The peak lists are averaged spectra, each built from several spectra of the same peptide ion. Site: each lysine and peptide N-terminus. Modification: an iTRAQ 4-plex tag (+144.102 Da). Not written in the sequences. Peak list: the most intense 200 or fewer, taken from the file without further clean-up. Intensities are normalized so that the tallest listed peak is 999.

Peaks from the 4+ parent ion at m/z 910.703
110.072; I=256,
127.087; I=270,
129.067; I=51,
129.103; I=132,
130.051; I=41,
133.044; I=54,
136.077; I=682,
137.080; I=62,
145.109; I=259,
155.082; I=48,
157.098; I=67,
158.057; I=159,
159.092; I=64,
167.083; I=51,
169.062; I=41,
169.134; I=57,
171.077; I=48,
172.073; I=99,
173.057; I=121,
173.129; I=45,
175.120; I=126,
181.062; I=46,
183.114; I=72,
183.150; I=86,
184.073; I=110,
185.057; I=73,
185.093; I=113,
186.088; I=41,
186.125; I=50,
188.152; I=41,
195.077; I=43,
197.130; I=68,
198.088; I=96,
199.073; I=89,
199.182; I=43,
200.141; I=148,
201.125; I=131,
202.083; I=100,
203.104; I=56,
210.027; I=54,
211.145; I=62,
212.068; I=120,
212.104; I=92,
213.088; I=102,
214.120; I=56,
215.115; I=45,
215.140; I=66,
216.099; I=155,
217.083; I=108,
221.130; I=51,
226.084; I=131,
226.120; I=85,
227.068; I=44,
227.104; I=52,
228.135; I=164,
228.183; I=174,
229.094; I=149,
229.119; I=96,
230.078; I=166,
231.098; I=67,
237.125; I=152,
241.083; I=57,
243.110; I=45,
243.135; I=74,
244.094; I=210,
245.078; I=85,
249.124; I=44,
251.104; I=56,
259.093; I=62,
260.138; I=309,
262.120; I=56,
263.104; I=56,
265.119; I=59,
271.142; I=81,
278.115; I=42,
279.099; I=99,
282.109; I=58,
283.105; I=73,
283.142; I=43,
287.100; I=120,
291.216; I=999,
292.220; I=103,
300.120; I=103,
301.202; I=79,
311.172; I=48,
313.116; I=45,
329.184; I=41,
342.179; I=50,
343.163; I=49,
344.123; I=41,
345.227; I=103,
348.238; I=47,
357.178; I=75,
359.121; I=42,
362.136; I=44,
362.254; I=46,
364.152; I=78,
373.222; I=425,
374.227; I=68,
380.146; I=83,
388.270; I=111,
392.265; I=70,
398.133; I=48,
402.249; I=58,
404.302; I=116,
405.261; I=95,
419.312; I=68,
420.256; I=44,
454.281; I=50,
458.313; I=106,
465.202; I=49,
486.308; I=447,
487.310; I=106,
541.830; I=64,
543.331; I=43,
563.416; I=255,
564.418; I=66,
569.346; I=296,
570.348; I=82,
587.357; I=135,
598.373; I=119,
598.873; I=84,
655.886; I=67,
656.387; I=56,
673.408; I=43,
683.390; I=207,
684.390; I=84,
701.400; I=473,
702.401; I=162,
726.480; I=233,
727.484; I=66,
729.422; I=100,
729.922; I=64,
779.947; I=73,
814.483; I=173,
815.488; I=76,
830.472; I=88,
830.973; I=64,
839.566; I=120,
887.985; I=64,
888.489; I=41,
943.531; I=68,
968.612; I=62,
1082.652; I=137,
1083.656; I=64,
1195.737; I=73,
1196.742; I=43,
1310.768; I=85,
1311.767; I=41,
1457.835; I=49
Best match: DILTNIEGNDNEETYDTTFDINELYKK
Match probability: 0.99
Alternative assignments: none found
PTMs: only the fixed ones | Monoisotopic mass: 3638.7841 Da | Bond coverage: 19 of 26
Interpreted peaks: y1 at 291.216, y2 at 563.416, y3 at 726.480, y4 at 839.566, y5 at 968.612, y6 at 1082.652, y6^2 at 541.830, y7 at 1195.737, y7^2 at 598.373, y8 at 1310.768, y8^2 at 655.886, y9 at 1457.835, y9^2 at 729.422, y10^2 at 779.947, y11^2 at 830.472, y12^2 at 887.985, b1 at 260.138, b2 at 373.222, b3 at 486.308, b4 at 587.357, b5 at 701.400, b6 at 814.483, b7 at 943.531, b4-H2O at 569.346, b5-H2O at 683.390, a2 at 345.227, a3 at 458.313, a5 at 673.408, internal GN at 172.073, internal TT-H2O at 185.093, internal LT-H2O at 197.130, internal TN-H2O at 198.088, internal DT-H2O at 199.073, internal NI-CO at 200.141, internal DI-CO at 201.125, internal ND-CO at 202.083, internal TT at 203.104, internal ET-H2O at 213.088, internal LT at 215.140, internal TN at 216.099, internal DT at 217.083, internal TF-CO at 221.130, internal NE-H2O at 226.084, internal NI at 228.135, internal DI at 229.119, internal ND at 230.078, internal ET at 231.098, internal TY-CO at 237.125, internal EE-H2O at 241.083, internal IE at 243.135, internal NE at 244.094, internal TF at 249.124, internal YD-CO at 251.104, internal EE at 259.093, internal FD at 263.104, internal TY at 265.119, internal YD at 279.099, internal GND at 287.100, internal LTN-H2O at 311.172, internal LTN at 329.184, internal DIN at 343.163, internal NDN at 344.123, internal NIE at 357.178, internal DNE at 359.121, internal TYD-H2O at 362.136, internal TFD at 364.152, internal TYD at 380.146, internal DTTF at 465.202, imm Y at 136.077, tag ion at 145.109, imm Y isotope at 137.080, y1 isotope at 292.220, b2 isotope at 374.227, b3 isotope at 487.310, y2 isotope at 564.418, b4-H2O isotope at 570.348, y7^2 isotope at 598.873, y8^2 isotope at 656.387, b5-H2O isotope at 684.390, b5 isotope at 702.401, y3 isotope at 727.484, y9^2 isotope at 729.922, b6 isotope at 815.488, y11^2 isotope at 830.973, y12^2 isotope at 888.489, y6 isotope at 1083.656, y7 isotope at 1196.742, y8 isotope at 1311.767

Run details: The sample was taken from Plasmodium falciparum. Spectra were acquired by HCD fragmentation.